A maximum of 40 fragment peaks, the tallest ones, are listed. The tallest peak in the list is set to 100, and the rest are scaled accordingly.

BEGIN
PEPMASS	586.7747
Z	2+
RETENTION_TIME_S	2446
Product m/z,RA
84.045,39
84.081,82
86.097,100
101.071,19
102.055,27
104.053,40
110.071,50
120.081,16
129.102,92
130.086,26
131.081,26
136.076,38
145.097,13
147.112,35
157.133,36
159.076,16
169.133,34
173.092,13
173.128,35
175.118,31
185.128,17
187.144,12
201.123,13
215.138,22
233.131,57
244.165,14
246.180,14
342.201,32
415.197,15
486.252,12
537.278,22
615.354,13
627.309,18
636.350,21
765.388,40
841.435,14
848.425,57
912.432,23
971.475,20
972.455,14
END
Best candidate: M[+15.9949]IM[+15.9949]EVQAYR
Assignment confidence: 99%
Modified residues: oxidation on M1 and oxidation on M3; Theoretical neutral mass: 1171.5366 Da; Precursor error: -1.5 ppm; Share of listed intensity explained: 42%; Bonds covered: 5 of 8; Organism: Mytilus edulis; Measured neutral mass: 1171.535 Da
Fragment matches: 175.12 y1; 537.28 y4; 636.35 y5; 765.39 y6; 912.43 y7; 848.43 y7-CH4SO; 233.13 a2; 84.05 E-H2O immonium; 86.10 L/I immonium; 101.07 Q immonium; 102.06 E immonium; 104.05 M immonium; 136.08 Y immonium

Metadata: The biological source of the sample is Mytilus edulis. Experimental condition: material: digestive gland mitochondria; extract: phosphoprotein enrichment; treatment: hypoxia-reoxygenation (10 min anoxia, 15 min reoxygenation). Digested with trypsin. MS instrument: Q Exactive.